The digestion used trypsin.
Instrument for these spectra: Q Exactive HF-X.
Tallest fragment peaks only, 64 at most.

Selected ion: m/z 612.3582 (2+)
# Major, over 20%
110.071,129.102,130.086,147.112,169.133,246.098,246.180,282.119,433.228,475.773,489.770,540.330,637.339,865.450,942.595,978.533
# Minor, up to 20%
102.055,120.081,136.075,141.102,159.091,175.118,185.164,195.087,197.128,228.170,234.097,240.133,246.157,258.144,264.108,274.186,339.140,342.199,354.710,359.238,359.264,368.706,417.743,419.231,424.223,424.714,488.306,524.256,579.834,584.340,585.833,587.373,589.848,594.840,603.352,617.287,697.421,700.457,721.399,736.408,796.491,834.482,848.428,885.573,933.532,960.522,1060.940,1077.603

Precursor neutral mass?
In daltons, 1222.702, from (m/z − 1.00728) × 2.

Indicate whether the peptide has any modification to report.
Yes, carbamidomethylation on K5.

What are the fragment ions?
102.06,E immonium
110.07,H immonium
129.10,y1-H2O
130.09,y1-NH3
147.11,y1
195.09,internal HG
228.17,y2-H2O
246.18,y2
264.11,b3-H2O
282.12,b3
339.14,b4
342.20,internal IVE
359.26,y3
368.71,b7++
424.22,b8-H2O++
424.71,b8-NH3++
433.23,b8++
488.31,y4
489.77,b9++
524.26,b5
540.33,y9++
587.37,y5
603.35,p-H2O++
637.34,b6
700.46,y6
736.41,b7
848.43,b8-NH3
865.45,b8
885.57,y7
942.60,y8
960.52,b9-H2O
978.53,b9
1077.60,b10

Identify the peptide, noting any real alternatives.
GSHGK[Carbamidomethyl]IVELVK
Certainty: 90%
Could also be: nothing close